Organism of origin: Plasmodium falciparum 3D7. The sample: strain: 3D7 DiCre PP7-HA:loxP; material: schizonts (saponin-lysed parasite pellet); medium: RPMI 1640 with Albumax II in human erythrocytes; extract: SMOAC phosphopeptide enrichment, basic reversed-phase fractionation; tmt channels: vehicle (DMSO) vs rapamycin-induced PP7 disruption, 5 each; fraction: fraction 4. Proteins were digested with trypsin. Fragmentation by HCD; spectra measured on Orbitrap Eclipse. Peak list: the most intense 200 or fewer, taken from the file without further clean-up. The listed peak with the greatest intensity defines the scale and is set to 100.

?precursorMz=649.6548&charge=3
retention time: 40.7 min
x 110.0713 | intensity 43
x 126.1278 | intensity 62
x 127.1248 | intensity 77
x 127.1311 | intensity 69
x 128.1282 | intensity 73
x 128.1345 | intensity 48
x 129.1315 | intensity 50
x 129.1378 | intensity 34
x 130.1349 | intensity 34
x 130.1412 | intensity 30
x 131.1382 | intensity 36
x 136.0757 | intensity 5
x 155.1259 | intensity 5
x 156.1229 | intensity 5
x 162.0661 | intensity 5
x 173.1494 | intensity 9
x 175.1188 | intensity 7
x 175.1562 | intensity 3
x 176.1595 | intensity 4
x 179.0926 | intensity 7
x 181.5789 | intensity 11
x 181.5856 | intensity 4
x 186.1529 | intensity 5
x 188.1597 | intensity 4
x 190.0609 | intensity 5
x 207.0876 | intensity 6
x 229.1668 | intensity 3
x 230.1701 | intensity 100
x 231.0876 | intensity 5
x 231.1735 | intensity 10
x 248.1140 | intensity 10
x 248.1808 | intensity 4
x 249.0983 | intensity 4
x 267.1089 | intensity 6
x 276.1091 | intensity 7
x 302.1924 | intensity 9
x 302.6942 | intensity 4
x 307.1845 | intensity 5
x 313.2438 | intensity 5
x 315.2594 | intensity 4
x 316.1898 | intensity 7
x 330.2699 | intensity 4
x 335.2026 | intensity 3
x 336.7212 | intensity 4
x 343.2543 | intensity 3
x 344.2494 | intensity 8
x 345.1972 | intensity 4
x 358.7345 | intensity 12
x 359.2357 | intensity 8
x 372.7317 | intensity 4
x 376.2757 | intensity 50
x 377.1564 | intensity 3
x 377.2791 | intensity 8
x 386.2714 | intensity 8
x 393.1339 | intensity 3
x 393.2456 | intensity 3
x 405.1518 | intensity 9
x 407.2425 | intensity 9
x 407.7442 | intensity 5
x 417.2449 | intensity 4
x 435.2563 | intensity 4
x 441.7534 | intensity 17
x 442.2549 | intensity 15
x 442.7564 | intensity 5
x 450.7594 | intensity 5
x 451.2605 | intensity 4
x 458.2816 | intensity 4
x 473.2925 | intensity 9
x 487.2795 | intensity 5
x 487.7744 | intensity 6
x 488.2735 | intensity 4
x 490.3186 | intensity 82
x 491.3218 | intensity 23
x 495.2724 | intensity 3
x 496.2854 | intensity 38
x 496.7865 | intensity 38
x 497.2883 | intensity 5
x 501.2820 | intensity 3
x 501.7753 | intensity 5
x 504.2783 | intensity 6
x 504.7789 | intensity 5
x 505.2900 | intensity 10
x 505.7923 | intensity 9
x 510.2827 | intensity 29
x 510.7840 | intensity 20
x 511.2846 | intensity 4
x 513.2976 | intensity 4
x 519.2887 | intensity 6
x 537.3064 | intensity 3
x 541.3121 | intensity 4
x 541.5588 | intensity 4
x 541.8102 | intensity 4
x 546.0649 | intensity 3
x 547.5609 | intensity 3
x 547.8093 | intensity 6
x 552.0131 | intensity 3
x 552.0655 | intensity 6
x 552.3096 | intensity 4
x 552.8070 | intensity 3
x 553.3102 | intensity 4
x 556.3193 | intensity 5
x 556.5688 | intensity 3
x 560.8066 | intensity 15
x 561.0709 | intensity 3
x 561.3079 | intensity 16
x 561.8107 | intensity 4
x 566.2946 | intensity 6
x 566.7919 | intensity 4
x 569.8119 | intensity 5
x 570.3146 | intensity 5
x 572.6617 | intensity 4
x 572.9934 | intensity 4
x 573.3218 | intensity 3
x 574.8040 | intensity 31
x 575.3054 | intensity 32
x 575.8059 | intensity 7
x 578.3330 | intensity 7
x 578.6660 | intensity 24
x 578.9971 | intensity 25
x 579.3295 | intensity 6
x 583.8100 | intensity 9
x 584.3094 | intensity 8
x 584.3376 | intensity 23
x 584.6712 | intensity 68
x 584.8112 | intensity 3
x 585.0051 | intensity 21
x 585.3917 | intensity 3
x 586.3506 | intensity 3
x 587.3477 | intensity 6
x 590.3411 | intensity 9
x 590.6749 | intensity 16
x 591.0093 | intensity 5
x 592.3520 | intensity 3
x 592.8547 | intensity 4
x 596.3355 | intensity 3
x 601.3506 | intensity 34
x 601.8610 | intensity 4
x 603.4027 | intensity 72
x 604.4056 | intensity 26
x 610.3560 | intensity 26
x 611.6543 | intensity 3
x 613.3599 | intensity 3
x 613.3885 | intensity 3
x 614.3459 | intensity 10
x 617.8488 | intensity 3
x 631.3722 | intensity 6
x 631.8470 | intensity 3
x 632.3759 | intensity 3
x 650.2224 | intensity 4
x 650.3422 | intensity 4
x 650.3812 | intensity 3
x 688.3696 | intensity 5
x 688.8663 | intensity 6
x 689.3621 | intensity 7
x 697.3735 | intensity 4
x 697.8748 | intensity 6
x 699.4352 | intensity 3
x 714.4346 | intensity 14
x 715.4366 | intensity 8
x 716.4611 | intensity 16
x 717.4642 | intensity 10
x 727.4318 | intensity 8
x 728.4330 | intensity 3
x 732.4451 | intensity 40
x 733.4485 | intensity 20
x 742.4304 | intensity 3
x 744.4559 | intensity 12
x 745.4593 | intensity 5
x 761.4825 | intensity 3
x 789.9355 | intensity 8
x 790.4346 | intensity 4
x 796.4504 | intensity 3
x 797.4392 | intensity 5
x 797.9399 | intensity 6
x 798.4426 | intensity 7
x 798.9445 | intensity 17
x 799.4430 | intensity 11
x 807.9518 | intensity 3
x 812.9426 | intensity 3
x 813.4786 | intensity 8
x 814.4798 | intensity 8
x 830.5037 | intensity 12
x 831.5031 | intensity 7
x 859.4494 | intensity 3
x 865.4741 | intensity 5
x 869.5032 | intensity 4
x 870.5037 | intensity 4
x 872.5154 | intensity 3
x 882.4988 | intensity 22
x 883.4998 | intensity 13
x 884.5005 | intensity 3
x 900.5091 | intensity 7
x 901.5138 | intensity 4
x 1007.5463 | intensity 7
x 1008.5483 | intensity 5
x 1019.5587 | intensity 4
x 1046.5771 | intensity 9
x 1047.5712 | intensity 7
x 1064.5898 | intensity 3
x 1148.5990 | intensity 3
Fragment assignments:
376.2757,y1 +K[+229.1629]
490.3186,y2 +N
603.4027,y3 +I
732.4451,y4 +E
869.5032,y5 +H
435.2563,y5^2
386.2714,b1 +[+229.1629]-R
631.3722,b4 +GST
316.1898,b4^2
744.4559,b5 +L
372.7317,b5^2
473.2925,y2-NH3
585.3917,y3-H2O
714.4346,y4-H2O
513.2976,b3-NH3
613.3599,b4-H2O
614.3459,b4-NH3
307.1845,b4-H2O^2
727.4318,b5-NH3
813.4786,b6-H3PO4
407.2425,b6-H3PO4^2
716.4611,a5
110.0713,H immonium
230.1701,cleaved tag
126.1278,tag reporter
127.1248,tag reporter
127.1311,tag reporter
128.1282,tag reporter
128.1345,tag reporter
129.1315,tag reporter
129.1378,tag reporter
130.1349,tag reporter
130.1412,tag reporter
131.1382,tag reporter
231.1735,cleaved tag M+1
377.2791,y1 M+1
407.7442,b6-H3PO4^2 M+1
491.3218,y2 M+1
604.4056,y3 M+1
632.3759,b4 M+1
715.4366,y4-H2O M+1
717.4642,a5 M+1
728.4330,b5-NH3 M+1
733.4485,y4 M+1
745.4593,b5 M+1
814.4798,b6-H3PO4 M+1
870.5037,y5 M+1
Assignment: [+229.1629]-RGSTLS[+79.9663]S[+79.9663]HEINK[+229.1629] - very high
Monoisotopic mass: 1945.9430 Da
Explained intensity: 49%
Neutral mass: 1945.943 Da